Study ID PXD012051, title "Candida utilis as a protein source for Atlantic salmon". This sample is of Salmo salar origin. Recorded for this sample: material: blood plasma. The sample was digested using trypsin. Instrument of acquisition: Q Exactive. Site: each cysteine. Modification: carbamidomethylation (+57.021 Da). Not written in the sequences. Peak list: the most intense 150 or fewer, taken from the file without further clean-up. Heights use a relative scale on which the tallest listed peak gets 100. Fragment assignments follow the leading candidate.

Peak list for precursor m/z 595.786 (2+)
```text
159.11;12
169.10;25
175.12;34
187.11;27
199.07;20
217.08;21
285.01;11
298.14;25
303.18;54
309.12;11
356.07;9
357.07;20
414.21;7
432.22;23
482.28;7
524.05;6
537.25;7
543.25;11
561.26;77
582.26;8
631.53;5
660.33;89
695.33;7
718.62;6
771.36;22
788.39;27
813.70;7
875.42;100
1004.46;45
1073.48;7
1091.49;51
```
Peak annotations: 175.12 (y1) | 303.18 (y2) | 432.22 (y3) | 561.26 (y4) | 660.33 (y5) | 788.39 (y6) | 875.42 (y7) | 1004.46 (y8) | 1091.49 (y9) | 187.11 (b2) | 414.21 (y3-H2O) | 543.25 (y4-H2O) | 771.36 (y6-NH3) | 1073.48 (y9-H2O) | 537.25 (y9-H2O++) | 169.10 (b2-H2O) | 298.14 (b3-H2O) | 159.11 (a2) | 199.07 (internal SE-H2O) | 217.08 (internal SE)
Peptide: VSESQVEEQR (prob. 0.99)
PTMs: none | Chemical formula: C47H79N15O21 | Calculated mass: 1189.5575 Da | Explained intensity: 88% | Backbone bonds with an ion: 9 of 9 | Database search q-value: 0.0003 | Observed mass: 1189.557 Da | Stretches of unproven order: none